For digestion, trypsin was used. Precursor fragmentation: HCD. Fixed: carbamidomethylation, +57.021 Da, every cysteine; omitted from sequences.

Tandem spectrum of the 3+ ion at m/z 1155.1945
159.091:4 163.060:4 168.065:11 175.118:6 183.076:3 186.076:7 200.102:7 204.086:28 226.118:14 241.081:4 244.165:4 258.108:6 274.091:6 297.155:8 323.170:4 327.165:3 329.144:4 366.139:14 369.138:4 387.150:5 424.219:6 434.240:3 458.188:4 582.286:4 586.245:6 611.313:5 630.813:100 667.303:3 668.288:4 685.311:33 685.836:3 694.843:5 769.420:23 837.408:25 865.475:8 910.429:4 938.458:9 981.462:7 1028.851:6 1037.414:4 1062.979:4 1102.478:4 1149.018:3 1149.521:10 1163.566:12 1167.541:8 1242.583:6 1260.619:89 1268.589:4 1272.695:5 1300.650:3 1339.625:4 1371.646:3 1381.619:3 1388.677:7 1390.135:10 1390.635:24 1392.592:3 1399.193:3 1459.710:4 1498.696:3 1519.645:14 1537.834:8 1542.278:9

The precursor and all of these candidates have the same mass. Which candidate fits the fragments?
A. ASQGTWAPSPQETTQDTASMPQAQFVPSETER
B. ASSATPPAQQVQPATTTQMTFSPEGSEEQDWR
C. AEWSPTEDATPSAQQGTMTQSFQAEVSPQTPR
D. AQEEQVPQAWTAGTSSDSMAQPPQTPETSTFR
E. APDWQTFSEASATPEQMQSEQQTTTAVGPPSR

(D)
Tally of matched b and y ions: 6 for A, 2 for B, 1 for C, 24 for D and 2 for E.

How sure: very high
What each peak is: 159.091 = immonium W | 175.118 = y1 | 183.076 = b2-NH3 | 200.102 = b2 | 226.118 = PQ internal | 258.108 = QE internal | 297.155 = y5-H2O^2+ | 323.170 = QPP internal | 327.165 = PQT internal | 329.144 = b3 | 369.138 = QEE-H2O internal | 387.150 = QEE internal | 424.219 = PPQT internal | 458.188 = b4 | 582.286 = y10^2+ | 586.245 = b5 | 611.313 = y5 | 630.813 = y11^2+ | 667.303 = b6-H2O | 668.288 = b6-NH3 | 685.311 = b6 | 685.836 = y12-H2O^2+ | 694.843 = y12^2+ | 837.408 = y7 | 910.429 = b8 | 938.458 = y8 | 981.462 = b9 | 1062.979 = y20^2+ | 1149.018 = y22^2+ | 1149.521 = precursor-NH3^3+ | 1163.566 = y10 | 1167.541 = b10 | 1260.619 = y11 | 1268.589 = b11 | 1339.625 = b12 | 1371.646 = y12-NH3 | 1381.619 = y26-NH3^2+ | 1388.677 = y12 | 1390.135 = y26^2+ | 1390.635 = y26^2+ iso1 | 1459.710 = y13